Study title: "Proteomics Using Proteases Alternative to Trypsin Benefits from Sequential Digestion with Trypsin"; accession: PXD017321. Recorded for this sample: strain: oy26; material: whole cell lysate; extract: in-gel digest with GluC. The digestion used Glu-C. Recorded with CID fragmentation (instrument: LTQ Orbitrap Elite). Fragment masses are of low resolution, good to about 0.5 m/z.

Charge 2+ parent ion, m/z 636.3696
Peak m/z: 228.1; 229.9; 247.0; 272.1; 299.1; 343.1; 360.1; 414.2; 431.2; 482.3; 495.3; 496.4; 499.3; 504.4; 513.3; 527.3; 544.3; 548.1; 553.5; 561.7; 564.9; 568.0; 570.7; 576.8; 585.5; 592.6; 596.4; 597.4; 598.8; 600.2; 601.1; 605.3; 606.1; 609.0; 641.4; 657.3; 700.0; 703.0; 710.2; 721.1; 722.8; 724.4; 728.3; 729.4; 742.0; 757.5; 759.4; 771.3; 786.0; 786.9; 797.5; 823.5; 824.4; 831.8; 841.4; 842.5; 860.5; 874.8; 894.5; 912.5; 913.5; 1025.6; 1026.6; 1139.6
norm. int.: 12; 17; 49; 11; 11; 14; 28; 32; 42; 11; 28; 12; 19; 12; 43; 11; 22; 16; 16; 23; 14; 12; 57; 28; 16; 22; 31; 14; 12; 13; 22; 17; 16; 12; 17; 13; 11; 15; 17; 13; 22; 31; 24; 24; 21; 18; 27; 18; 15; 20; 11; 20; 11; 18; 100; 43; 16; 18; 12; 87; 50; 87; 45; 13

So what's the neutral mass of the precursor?
It is 1270.725 Da, since (m/z − 1.00728) × 2 gives that value.

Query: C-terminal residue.
Asparagine, symbol N.

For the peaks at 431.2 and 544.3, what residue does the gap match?
The separation is 113.1, consistent with leucine or isoleucine (L/I) at residue mass 113.1.

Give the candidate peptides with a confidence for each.
LAKTVQSLALNN, probability 99%

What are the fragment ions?
247.0,y2
360.1,y3
431.2,y4
544.3,y5
759.4,y7
414.2,b4
513.3,b5
641.4,b6
728.3,b7
841.4,b8
912.5,b9
1025.6,b10
1139.6,b11
343.1,y3-NH3
527.3,y5-NH3
495.3,b5-H2O
823.5,b8-H2O
894.5,b9-H2O
496.4,b5-H2O M+1
842.5,b8 M+1
913.5,b9 M+1
1026.6,b10 M+1